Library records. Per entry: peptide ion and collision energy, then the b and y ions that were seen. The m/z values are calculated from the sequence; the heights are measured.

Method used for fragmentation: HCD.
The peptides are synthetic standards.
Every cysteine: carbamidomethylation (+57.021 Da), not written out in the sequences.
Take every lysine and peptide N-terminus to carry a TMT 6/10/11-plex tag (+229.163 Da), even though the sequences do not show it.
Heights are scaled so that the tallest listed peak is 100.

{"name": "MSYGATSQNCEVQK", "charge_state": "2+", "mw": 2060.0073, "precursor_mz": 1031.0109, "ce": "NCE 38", "mz": [361.2107,376.2757,448.2427,504.3343,603.4027,611.3060,668.3275,732.4453,739.3646,840.4123,892.4760,927.4443,1006.5189,1055.5029,1134.5775,1169.5459,1221.6095,1322.6572,1329.5765,1450.7157,1458.6191,1557.6875], "intensity": [77,100,76,85,49,38,54,21,61,42,19,21,22,15,4,15,11,10,5,6,12,6], "ion": ["b1","y1","b2","y2","y3","b3","b4","y4","b5","b6","y5","b7","y6","b8","y7","b9","y8","y9","b10","y11","b11","b12"]}

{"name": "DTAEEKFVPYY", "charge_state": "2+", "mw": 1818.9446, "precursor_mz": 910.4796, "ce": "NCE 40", "mz": [182.0812,345.1445,345.1971,442.1973,446.2448,517.2819,541.2657,566.8162,640.3503,646.3245,689.8846,738.4109,775.3671,819.9426,1045.5920,1132.6250,1279.6935,1378.7618], "intensity": [4,28,54,15,23,19,2,97,100,30,38,2,29,2,1,11,7,3], "ion": ["y1","y2","b1","y3","b2","b3","y4","b6²⁺","b7²⁺","b4","b8²⁺","b9²⁺","b5","b10²⁺","y6","b6","b7","b8"]}

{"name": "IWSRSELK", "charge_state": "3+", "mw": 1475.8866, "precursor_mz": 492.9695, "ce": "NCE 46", "mz": [343.2543,376.2757,386.7370,474.7874,489.3598,494.7743,529.3336,551.3163,567.8271,616.3656,618.4024,705.4344,988.5413,1134.6469], "intensity": [100,97,10,3,55,13,41,5,13,23,14,30,3,3], "ion": ["b1","y1","b4²⁺","y6²⁺","y2","b6²⁺","b2","b7²⁺","y7²⁺","b3","y3","y4","b6","y7"]}

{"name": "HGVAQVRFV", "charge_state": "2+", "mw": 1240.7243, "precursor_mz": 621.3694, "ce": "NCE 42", "mz": [118.0863,265.1547,297.6817,361.7110,367.2291,411.2452,421.2558,424.2506,489.2957,520.3242,523.3190,562.8300,594.3561,648.3828,719.4199,722.4147,818.4883,821.4831,875.5098], "intensity": [4,33,31,65,68,7,16,64,41,15,92,4,100,10,28,80,14,23,96], "ion": ["y1","y2","b4²⁺","b5²⁺","b1","b6²⁺","y3","b2","b7²⁺","y4","b3","b8²⁺","b4","y5","y6","b5","y7","b6","y8"]}